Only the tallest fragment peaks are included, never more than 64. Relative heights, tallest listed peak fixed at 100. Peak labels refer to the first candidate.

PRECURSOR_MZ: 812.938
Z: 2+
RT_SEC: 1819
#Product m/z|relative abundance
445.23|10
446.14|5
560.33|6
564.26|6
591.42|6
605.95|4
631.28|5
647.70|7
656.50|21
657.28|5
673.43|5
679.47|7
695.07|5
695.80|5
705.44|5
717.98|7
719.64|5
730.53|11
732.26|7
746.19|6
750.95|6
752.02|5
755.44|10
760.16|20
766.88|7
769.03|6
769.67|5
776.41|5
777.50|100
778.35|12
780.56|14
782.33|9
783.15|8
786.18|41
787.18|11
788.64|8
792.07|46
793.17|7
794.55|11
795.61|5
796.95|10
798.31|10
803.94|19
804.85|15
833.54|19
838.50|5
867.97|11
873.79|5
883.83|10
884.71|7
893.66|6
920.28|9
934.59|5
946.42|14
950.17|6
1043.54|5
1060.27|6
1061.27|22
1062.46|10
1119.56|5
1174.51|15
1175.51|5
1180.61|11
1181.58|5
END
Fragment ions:
* 445.23 = y4
* 560.33 = y5 +D
* 631.28 = y6 +A
* 732.26 = y7 +T
* 833.54 = y8 +T
* 946.42 = y9 +L
* 1061.27 = y10 +D
* 1174.51 = y11 +L
* 656.50 = y12++ +H
* 564.26 = b5
* 679.47 = b6 +D
* 792.07 = b7 +L
* 1180.61 = b11
* 1043.54 = y10-H2O
* 803.94 = precursor-H2O++
* 793.17 = b7 isotope
* 1062.46 = y10 isotope
* 1175.51 = y11 isotope
* 1181.58 = b11 isotope
Putative peptide: LSLHLDLTTADGNVR
Est. probability: 99%
Modified residues: none; Matched intensity: 34%; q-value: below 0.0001; Neutral mass: 1623.861 Da; Residues the ladder does not order: L1-L3, G12-R15

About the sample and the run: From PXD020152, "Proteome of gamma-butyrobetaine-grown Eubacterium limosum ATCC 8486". The sample was taken from Eubacterium limosum. Experimental condition: strain: ATCC 8486; genome: CP019962.1; material: cells; treatment: gamma-butyrobetaine as growth substrate; dose: 50 mM; medium: defined anaerobic low salt medium. Protein cleavage by trypsin. The mass spectrometer was Orbitrap Fusion. MS2 resolution: low (0.5 m/z tolerance).